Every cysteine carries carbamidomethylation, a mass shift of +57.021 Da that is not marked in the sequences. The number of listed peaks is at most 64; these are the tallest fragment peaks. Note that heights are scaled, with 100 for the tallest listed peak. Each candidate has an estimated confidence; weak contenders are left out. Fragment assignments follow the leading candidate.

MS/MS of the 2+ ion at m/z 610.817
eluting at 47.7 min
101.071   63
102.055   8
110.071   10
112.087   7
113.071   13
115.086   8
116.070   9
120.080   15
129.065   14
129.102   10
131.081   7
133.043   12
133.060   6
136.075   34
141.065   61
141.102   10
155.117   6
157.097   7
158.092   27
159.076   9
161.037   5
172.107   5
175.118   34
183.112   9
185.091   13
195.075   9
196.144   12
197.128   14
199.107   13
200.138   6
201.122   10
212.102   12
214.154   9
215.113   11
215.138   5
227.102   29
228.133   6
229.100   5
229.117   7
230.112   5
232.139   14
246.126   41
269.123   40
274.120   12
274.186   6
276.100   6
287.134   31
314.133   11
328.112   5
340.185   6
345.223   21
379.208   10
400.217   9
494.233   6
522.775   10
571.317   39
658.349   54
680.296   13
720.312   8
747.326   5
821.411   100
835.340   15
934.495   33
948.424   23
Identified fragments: y1 +R 175.118 | y2 +G 232.139 | y3 +I 345.223 | y5 +PE 571.317 | y6 +S 658.349 | y7 +Y 821.411 | y8 +I 934.495 | b2 +GT 159.076 | b3 +Q 287.134 | b4 +I 400.217 | y1-NH3 158.092 | y2-NH3 215.113 | y9-H2O^2 522.775 | b2-H2O 141.065 | b3-H2O 269.123 | a2 131.081 | internal-SP-CO 157.097 | internal-SP 185.091 | internal-PE-CO 199.107 | internal-TQ-H2O 212.102 | internal-PE 227.102 | internal-TQ 230.112 | internal-SPE 314.133 | internal-PEI 340.185 | imm Q 101.071 | imm E 102.055 | imm R-NH3 112.087 | imm Y 136.075
First choice: GTQIYSPEIGR (99%)
Modifications: none
Calculated mass: 1219.6197 Da
Taxon: Brugia malayi
Observed mass: 1219.619 Da

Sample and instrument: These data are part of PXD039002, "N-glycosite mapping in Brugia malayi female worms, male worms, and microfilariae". Species: Brugia malayi. The sample: material: microfilariae; time: microfilariae; treatment: PNGase F deglycosylation in 18O water; extract: total tryptic peptides (no enrichment). The digesting enzyme was trypsin. How were the spectra acquired? On Q Exactive, using HCD.